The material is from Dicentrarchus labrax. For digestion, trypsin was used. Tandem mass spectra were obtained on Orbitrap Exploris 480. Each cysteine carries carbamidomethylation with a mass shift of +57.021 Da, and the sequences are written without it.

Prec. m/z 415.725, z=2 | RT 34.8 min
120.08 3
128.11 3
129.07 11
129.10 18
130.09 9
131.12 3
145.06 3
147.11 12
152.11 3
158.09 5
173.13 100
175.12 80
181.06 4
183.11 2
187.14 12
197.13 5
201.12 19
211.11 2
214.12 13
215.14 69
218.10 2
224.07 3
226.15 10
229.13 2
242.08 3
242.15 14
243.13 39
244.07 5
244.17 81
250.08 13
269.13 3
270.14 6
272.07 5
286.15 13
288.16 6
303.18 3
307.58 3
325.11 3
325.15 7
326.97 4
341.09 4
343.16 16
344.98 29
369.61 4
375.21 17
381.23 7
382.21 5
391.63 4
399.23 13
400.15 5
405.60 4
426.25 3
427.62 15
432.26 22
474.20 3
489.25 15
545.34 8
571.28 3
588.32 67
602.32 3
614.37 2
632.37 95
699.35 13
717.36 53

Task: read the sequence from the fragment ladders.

Charge 2+ and m/z 415.725 put the neutral mass of the precursor at 829.435 Da.

In the y series, reading runs from the C-terminus and begins at water plus a proton (19.018):
y1 147.11: +128.09 = K
y2 244.17: +97.06 = P
y3 375.21: +131.04 = M
y4 489.25: +114.04 = N
y5 588.32: +99.07 = V
y6 717.36: +129.04 = E
MH+ minus the last y ion: 113.08 = L/I

This spectrum was matched to LEVNMPK, which has a computed mass of 829.437 Da. Note that the steps do not separate L from I.

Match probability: 99%
Fragment assignments: 129.10 y1-H2O; 130.09 y1-NH3; 147.11 y1; 215.14 a2; 226.15 y2-H2O; 243.13 b2; 244.17 y2; 286.15 y5-NH3²⁺; 343.16 internal-EVN; 375.21 y3; 474.20 internal-EVNM; 489.25 y4; 588.32 y5; 699.35 y6-H2O; 717.36 y6